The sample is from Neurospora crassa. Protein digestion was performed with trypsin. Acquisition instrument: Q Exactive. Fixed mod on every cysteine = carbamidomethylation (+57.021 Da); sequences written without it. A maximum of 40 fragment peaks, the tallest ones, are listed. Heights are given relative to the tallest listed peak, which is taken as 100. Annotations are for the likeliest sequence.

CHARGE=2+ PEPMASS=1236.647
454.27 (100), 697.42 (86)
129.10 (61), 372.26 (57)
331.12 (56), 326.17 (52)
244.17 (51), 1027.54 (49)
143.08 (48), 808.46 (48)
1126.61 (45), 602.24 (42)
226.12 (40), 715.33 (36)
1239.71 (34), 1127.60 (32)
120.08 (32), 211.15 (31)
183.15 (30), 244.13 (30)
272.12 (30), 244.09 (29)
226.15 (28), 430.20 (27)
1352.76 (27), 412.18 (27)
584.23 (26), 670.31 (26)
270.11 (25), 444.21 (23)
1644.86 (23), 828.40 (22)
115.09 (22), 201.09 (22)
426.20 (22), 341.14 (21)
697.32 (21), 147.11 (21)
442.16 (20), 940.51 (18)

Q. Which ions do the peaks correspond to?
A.
147.11 → y1
244.17 → y2
372.26 → y3
697.42 → y6
940.51 → y8
1027.54 → y9
1126.61 → y10
1239.71 → y11
143.08 → b2
272.12 → b3
430.20 → b5
602.24 → b7
715.33 → b8
828.40 → b9
129.10 → y1-H2O
226.15 → y2-H2O
808.46 → y7-NH3
341.14 → b4-H2O
412.18 → b5-H2O
584.23 → b7-H2O
697.32 → b8-H2O
115.09 → a2
244.13 → a3
183.15 → int PL-CO
201.09 → int AE
211.15 → int PL
226.12 → int QP
244.09 → int DQ
326.17 → int PLD
331.12 → int SDQ
454.27 → int PLDK

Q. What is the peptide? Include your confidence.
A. AAESAGDLLEYLIVSDQPLDKPK [0.99]